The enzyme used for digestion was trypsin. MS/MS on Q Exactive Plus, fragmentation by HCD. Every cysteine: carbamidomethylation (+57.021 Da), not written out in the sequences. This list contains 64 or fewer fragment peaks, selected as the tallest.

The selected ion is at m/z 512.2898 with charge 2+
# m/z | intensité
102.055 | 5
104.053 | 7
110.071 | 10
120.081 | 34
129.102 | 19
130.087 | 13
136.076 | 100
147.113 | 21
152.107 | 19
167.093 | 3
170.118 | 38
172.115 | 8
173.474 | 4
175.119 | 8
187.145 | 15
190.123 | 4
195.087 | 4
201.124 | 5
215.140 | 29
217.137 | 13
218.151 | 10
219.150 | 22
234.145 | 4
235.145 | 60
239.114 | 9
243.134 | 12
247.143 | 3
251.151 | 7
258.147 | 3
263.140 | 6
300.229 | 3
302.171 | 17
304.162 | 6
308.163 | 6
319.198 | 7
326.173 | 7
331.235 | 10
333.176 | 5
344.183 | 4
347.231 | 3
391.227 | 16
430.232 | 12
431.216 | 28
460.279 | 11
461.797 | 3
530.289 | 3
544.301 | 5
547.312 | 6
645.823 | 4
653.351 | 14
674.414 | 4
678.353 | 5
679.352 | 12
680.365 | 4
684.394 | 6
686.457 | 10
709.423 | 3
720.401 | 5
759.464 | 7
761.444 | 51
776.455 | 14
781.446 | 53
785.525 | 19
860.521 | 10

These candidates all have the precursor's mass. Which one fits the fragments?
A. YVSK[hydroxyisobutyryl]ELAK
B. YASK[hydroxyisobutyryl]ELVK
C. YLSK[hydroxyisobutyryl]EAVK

Option A: YVSK[hydroxyisobutyryl]ELAK. Matching b and y ions: 8 for A, 2 for B and 2 for C.

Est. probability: 0.90
Fragment matches:
  136.076 imm. Y
  235.145 a2
  761.444 y6
  431.216 internal-SK[hydroxyisobutyryl]E
  147.113 y1
  129.102 y1-H2O
  130.087 y1-NH3
  430.232 b7-H2O++
  460.279 y4
  860.521 y7
  331.235 y3
  218.151 y2
  263.140 b2
  102.055 imm. E
  544.301 internal-SK[hydroxyisobutyryl]EL
  201.124 y2-NH3
  674.414 y5
  530.289 internal-VSK[hydroxyisobutyryl]E